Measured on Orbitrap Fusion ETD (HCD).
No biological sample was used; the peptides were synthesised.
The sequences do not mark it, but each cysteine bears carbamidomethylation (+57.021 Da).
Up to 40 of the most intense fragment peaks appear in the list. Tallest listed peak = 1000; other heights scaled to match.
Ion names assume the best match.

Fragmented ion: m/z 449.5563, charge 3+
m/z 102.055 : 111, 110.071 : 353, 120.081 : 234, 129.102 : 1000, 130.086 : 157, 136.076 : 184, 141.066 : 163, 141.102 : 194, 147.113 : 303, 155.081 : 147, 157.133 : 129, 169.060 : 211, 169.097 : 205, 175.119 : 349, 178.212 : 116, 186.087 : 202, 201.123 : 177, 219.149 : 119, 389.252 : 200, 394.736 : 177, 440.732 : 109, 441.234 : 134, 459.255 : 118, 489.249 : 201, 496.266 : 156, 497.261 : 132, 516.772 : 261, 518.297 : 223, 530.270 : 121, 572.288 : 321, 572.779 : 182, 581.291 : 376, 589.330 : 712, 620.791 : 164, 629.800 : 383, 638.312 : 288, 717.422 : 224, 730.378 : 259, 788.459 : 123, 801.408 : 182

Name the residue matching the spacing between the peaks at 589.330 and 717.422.
The interval measures 128.092 and matches lysine (K), residue mass 128.095.

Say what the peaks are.
- y1, 175.119
- y3, 389.252
- y4, 518.297
- y5, 589.330
- y6, 717.422
- y7, 788.459
- y7^2+, 394.736
- y8^2+, 459.255
- y9^2+, 516.772
- y10^2+, 581.291
- y11^2+, 638.312
- b2, 186.087
- y10-17^2+, 572.779
- y11-17^2+, 629.800
- b2-17, 169.060
- imm E, 102.055

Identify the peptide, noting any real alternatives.
ANEDEAKAETIR [0.99]

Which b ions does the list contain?
b2.

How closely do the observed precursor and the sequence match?
Error in ppm: -0.2 (calculated m/z 449.5564).

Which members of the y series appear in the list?
y1, y3, y4, y5, y6, y7, y8, y9, y10 and y11.

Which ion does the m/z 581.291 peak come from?
m/z 581.291 = y10^2+; the last 10 residues (EDEAKAETIR), charge 2+.